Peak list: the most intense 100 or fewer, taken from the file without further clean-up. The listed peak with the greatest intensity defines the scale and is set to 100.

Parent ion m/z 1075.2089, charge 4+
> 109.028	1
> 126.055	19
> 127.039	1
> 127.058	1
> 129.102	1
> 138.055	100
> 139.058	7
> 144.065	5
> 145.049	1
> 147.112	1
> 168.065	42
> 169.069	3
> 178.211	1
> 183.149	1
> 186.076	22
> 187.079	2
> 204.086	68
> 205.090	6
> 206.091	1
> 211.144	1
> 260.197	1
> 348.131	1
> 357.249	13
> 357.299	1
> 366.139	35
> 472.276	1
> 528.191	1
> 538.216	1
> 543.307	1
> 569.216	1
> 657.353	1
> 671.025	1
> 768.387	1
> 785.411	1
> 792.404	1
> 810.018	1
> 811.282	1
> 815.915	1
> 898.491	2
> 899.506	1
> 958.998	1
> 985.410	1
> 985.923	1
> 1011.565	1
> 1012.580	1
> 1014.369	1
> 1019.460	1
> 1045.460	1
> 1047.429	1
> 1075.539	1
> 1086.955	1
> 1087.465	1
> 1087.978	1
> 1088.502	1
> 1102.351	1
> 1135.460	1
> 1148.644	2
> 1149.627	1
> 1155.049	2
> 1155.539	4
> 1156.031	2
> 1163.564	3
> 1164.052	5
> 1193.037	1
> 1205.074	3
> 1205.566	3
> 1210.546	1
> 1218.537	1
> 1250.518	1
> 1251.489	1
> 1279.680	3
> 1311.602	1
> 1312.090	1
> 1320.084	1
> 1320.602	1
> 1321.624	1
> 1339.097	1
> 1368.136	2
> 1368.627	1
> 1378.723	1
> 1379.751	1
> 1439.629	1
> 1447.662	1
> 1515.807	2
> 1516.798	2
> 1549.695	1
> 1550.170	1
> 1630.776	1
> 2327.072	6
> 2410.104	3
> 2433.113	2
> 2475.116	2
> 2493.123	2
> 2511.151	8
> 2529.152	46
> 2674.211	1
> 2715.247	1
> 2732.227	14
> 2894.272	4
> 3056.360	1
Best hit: YGNMTEDHVMHLLQNADPLK carrying about 1972 Da of N-glycan of unsettled composition
Conf.: 0.90
Observed mass: 4296.806 Da
Fragment matches: 138.06 [HexNAc fragment], 204.09 [HexNAc], 2529.15 [Y1], 168.07 [HexNAc-2H2O], 366.14 [HexHexNAc], 186.08 [HexNAc-H2O], 2732.23 [Y2], 357.25 [y3], 139.06 [HexNAc fragment M+1], 205.09 [HexNAc M+1], 144.07 [HexNAc fragment], 169.07 [HexNAc-2H2O M+1], 1279.68 [y11], 1516.80 [y13 M+1], 1148.64 [y10], 1515.81 [y13], 187.08 [HexNAc-H2O M+1], 898.49 [y8], 3056.36 [Y4], 147.11 [y1], 472.28 [y4], 657.35 [y6], 183.15 [internal PL-CO], 211.14 [internal PL], 129.10 [y1-H2O]

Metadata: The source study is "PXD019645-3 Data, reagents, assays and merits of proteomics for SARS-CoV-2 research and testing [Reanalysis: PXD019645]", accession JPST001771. Sample details: material: cells. Protein cleavage by trypsin. What were the spectra measured on? Orbitrap Fusion Lumos.